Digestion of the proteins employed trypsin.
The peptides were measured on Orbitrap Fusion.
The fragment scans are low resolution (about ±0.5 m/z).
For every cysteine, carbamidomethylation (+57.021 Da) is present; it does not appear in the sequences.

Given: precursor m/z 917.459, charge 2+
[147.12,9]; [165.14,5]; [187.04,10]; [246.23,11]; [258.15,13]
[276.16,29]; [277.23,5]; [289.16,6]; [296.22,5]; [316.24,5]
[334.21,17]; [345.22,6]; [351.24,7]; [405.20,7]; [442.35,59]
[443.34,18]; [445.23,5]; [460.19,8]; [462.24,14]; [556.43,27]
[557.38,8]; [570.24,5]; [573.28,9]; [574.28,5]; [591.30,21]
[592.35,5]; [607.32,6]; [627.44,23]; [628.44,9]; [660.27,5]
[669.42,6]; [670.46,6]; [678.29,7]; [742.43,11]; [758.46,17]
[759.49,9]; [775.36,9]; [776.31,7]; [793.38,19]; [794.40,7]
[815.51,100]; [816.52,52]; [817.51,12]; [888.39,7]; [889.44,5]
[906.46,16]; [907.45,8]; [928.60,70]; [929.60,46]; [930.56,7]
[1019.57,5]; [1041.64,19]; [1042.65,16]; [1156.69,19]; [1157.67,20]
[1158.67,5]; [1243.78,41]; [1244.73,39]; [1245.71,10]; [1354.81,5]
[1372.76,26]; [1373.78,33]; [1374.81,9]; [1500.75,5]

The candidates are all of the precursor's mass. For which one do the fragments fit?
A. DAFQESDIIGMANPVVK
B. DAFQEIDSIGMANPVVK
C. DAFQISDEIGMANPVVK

DAFQESDIIGMANPVVK, listed as A. Matched b and y fragment ions: 22 for A, 18 for B and 16 for C.

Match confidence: confident, 99%
Peak annotations:
- y1 +K, 147.12
- y2 +V, 246.23
- y3 +V, 345.22
- y4 +P, 442.35
- y5 +N, 556.43
- y6 +A, 627.44
- y7 +M, 758.46
- y8 +G, 815.51
- y9 +I, 928.60
- y10 +I, 1041.64
- y11 +D, 1156.69
- y12 +S, 1243.78
- y13 +E, 1372.76
- y14 +Q, 1500.75
- b2 +DA, 187.04
- b3 +F, 334.21
- b4 +Q, 462.24
- b5 +E, 591.30
- b6 +S, 678.29
- b7 +D, 793.38
- b8 +I, 906.46
- b9 +I, 1019.57
- y13-H2O, 1354.81
- b3-H2O, 316.24
- b4-NH3, 445.23
- b5-H2O, 573.28
- b6-H2O, 660.27
- b7-H2O, 775.36
- b8-H2O, 888.39
- y4 M+1, 443.34
- y5 M+1, 557.38
- b5 M+1, 592.35
- y6 M+1, 628.44
- y7 M+1, 759.49
- b7 M+1, 794.40
- y8 M+1, 816.52
- b8 M+1, 907.45
- y9 M+1, 929.60
- y12 M+1, 1244.73